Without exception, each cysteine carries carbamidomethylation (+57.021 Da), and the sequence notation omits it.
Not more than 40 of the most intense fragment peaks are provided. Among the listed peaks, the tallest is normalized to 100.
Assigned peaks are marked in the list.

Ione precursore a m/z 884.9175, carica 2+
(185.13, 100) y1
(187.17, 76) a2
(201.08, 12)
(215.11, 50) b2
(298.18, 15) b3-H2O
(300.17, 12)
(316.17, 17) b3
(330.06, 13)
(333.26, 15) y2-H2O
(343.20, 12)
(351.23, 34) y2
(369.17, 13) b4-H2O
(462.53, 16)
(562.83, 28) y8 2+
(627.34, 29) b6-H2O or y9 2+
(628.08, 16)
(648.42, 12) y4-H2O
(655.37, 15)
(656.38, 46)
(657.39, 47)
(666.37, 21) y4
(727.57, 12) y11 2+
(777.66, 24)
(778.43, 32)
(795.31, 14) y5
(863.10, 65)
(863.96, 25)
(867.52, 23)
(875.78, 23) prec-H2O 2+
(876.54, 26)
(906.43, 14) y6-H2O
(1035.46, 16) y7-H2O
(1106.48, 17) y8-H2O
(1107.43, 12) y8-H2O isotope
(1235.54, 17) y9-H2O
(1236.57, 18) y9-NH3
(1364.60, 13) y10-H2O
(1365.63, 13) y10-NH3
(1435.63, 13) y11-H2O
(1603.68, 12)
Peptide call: TLTAEEAEEEWER(+10)R(+10) - 99%
Monoisotopic mass: 1767.8178 Da | Error: +1.5 ppm | Cleavages seen: 7 of 13 | Protein match: General transcription factor IIF subunit 1 (GTF2F1, P35269) | Taxon: Homo sapiens | Neutral mass: 1767.820 Da | Order taken from the database: T1-L2, A4-E6, A7-E9, W11-E12

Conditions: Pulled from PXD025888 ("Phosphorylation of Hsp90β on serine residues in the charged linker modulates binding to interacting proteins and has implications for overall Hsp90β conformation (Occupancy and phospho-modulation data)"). In terms of species, the sample is from Homo sapiens. Acquired on Orbitrap Fusion. Fragment m/z values are accurate only to about 0.5.